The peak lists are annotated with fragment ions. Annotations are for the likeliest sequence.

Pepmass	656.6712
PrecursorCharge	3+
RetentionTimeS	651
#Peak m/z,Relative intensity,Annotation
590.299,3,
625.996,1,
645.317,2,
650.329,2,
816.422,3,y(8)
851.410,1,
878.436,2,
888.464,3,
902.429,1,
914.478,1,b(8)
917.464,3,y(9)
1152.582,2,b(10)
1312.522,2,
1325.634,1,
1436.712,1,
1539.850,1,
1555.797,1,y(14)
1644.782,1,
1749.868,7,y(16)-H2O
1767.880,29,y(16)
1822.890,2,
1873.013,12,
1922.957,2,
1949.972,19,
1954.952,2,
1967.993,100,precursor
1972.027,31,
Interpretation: SLPDRTPFHTSLHSGTSK (prob. 0.90)
Mods: none
Formula: C85H134N26O28
Calculated mass: 1966.9861 Da
Error: +2.9 ppm
Intensity explained: 62%

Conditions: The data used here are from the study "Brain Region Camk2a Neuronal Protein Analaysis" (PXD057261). Origin (species): Mus musculus. The sample: extract: BONCAT-labelled protein enrichment (DBCO beads). Digestion: trypsin. The instrument in this experiment was timsTOF Pro.